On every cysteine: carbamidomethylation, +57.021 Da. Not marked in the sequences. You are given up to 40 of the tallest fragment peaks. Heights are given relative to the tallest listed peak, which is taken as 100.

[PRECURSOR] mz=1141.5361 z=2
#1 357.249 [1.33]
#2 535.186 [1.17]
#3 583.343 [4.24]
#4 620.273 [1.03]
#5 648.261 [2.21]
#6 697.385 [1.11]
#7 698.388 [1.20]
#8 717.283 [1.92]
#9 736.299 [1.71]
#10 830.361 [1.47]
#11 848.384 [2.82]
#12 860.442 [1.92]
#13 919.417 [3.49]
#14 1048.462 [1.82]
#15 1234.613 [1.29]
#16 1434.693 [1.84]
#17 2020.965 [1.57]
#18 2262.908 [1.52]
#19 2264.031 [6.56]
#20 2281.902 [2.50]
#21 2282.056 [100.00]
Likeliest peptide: CTGSELSLAECTIYNPEPIK
Match confidence: near certain, 99%
Other candidates: -
Modified residues: only the fixed ones | Theoretical neutral mass: 2281.0606 Da | Explained intensity: 91% | Bonds covered: 10 of 19 | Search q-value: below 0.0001 | Precursor neutral mass: 2281.058 Da | Order not shown by the fragments: C1-T2, G3-E5, S7-L8, C11-I13, P16-E17, P18-K20
Marked peaks: 357.249 y3, 583.343 y5, 697.385 y6, 860.442 y7, 1234.613 y10, 1434.693 y12, 2020.965 y18, 535.186 b5, 648.261 b6, 848.384 b8, 919.417 b9, 1048.462 b10, 717.283 b7-H2O, 830.361 b8-H2O, 620.273 a6, 2282.056 parent

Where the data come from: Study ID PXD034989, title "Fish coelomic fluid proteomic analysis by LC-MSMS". The proteins were cleaved with trypsin. Mass spectrometer: timsTOF Pro.